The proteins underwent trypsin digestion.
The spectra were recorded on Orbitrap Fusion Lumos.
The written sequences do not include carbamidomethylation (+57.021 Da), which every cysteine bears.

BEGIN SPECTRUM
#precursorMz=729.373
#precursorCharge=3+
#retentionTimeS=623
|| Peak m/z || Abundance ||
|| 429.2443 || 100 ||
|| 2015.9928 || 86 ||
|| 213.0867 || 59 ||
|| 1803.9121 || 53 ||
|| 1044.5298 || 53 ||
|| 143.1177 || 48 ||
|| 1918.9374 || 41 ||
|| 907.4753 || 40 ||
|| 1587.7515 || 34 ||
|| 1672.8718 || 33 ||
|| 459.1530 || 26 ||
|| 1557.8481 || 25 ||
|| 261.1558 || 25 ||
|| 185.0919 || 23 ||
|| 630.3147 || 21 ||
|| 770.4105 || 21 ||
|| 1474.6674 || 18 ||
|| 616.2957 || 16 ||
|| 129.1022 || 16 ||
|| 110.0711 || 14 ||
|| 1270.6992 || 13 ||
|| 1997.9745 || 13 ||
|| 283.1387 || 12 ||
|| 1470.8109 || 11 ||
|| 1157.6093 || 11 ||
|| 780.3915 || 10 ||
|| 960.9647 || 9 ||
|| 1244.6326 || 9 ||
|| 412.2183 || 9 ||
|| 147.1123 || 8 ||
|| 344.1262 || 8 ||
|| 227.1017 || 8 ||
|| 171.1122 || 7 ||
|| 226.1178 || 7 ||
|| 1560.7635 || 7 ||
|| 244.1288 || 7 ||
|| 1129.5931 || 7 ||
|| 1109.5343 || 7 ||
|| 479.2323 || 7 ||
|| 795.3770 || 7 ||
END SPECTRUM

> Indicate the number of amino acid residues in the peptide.
21 residues in total.

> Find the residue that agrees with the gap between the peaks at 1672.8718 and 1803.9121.
The step is 131.0403; methionine (M) has residue mass 131.0405 and matches it.

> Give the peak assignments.
| m/z | ion |
|---|---|
| 147.1123 | y1 +K |
| 261.1558 | y2 +N |
| 429.2443 | y4 +PA |
| 770.4105 | y8 |
| 907.4753 | y9 +H |
| 1044.5298 | y10 +H |
| 1157.6093 | y11 +I |
| 1270.6992 | y12 +L |
| 1470.8109 | y14 +SI |
| 1557.8481 | y15 +S |
| 1672.8718 | y16 +D |
| 1803.9121 | y17 +M |
| 1918.9374 | y18 +D |
| 2015.9928 | y19 +P |
| 171.1122 | b2 +GL |
| 1587.7515 | b15 |
| 129.1022 | y1-H2O |
| 244.1288 | y2-NH3 |
| 412.2183 | y4-NH3 |
| 1997.9745 | y19-H2O |
| 143.1177 | a2 |
| 185.0919 | PD-CO internal |
| 213.0867 | PD internal |
| 283.1387 | PAN internal |
| 344.1262 | PDM internal |
| 459.1530 | PDMD internal |
| 110.0711 | immonium H |

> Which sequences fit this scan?
GLPDMDSSILIHHNGGIPANK (0.99)

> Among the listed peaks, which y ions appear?
y1, y2, y4, y8, y9, y10, y11, y12, y14, y15, y16, y17, y18 and y19.

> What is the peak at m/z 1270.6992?
The peak at m/z 1270.6992 is the ion y12, which here means the last 12 residues (LIHHNGGIPANK), charge 1+.

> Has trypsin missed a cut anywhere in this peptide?
No missed cleavages.